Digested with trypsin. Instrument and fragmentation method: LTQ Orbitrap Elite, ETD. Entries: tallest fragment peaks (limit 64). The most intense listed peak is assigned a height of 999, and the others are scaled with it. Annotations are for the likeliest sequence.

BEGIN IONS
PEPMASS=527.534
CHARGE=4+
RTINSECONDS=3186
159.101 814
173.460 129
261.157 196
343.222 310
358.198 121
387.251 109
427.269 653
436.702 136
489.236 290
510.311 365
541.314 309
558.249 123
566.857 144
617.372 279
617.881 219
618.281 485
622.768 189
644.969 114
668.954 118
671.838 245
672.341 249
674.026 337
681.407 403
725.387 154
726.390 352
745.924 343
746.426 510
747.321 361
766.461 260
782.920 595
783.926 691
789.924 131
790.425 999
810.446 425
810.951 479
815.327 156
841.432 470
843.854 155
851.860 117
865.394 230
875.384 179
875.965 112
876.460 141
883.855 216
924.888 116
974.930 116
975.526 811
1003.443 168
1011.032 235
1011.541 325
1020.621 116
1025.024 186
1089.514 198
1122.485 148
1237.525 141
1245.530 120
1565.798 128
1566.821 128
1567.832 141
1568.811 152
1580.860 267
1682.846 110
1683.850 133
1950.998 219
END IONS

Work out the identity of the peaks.
ion	m/z
z1+ +R	159.10
z3+ +AQ	358.20
z4+ +M	489.24
z5+ +E	618.28
z6+ +E	747.32
z7+ +Q	875.38
z9+ +LT	1089.51
z11++ +RP	671.84
z13+ +KP	1567.83
z14++ +N	841.43
z17+++ +LPQ	674.03
c4+	427.27
c5+ +N	541.31
c7+ +KP	766.46
c9++ +RP	510.31
c10++ +L	566.86
c11++ +T	617.37
c12++ +Q	681.41
c13++ +E	745.92
c14++ +E	810.45
c15++ +M	875.97
c17++ +AQ	975.53
z11++ M+1	672.34
c13++ M+1	746.43
c14++ M+1	810.95
c15++ M+1	876.46

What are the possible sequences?
ALPQNKPRPLTQEEMAQR
Conf.: 99%

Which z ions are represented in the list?
z1, z3, z4, z5, z6, z7, z9, z11, z13, z14 and z17.

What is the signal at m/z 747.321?
m/z 747.321, ion z6+, the last 6 residues (EEMAQR), charge 1+.

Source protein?
Elongation factor-like GTPase 1 (Efl1, Q8C0D5), residues 424 to 441.

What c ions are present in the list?
c4, c5, c7, c9, c10, c11, c12, c13, c14, c15 and c17.